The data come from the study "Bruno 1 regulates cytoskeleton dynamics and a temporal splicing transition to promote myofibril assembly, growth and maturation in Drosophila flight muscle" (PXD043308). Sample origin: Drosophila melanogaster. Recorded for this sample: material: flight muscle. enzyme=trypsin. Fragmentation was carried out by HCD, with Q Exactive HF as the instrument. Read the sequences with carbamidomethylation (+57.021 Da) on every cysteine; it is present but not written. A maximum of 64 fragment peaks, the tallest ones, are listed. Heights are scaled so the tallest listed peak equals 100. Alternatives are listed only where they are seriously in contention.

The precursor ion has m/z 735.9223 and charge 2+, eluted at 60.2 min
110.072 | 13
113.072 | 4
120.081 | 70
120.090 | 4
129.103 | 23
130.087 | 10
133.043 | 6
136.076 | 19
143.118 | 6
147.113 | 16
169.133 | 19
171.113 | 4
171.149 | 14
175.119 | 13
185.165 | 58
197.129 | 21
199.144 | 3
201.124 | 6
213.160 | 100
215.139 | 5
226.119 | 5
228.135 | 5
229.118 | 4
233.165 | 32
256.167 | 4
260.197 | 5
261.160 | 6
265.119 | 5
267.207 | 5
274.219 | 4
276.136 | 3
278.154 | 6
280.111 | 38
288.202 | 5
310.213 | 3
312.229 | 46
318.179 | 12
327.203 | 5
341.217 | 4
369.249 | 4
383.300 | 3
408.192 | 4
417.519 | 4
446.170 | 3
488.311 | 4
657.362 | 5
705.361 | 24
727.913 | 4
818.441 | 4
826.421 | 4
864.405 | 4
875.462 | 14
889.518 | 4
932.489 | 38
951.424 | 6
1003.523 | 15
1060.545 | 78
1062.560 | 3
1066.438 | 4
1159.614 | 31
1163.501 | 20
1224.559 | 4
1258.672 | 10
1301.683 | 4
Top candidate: VLVVGAGGIGCEVLK [99%]
PTMs: only the fixed ones
Formula: C65H115N17O19S
Calculated monoisotopic mass: 1469.8276 Da
Cleavages seen: 11 of 14
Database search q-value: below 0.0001
Taxon: Drosophila melanogaster
Precursor neutral mass: 1469.830 Da
Order taken from the database: V1-L2, G10-C11, E12-V13
Peak assignments: 213.160 = b2; 1060.545 = y11; 185.165 = a2; 312.229 = b3; 932.489 = y9; 1159.614 = y12; 705.361 = y6; 129.103 = y1-H2O; 147.113 = y1; 1003.523 = y10; 875.462 = y8; 171.149 = VV-CO internal; 1258.672 = y13; 130.087 = y1-NH3; 201.124 = EV-CO internal; 133.043 = immonium C(cam); 143.118 = GI-CO internal; 327.203 = VVGA internal; 228.135 = VGA internal; 260.197 = y2; 818.441 = y7; 369.249 = LVVG internal; 171.113 = GI internal; 229.118 = EV internal; 488.311 = y4; 256.167 = VVG internal; 199.144 = VV internal; 446.170 = GCEV internal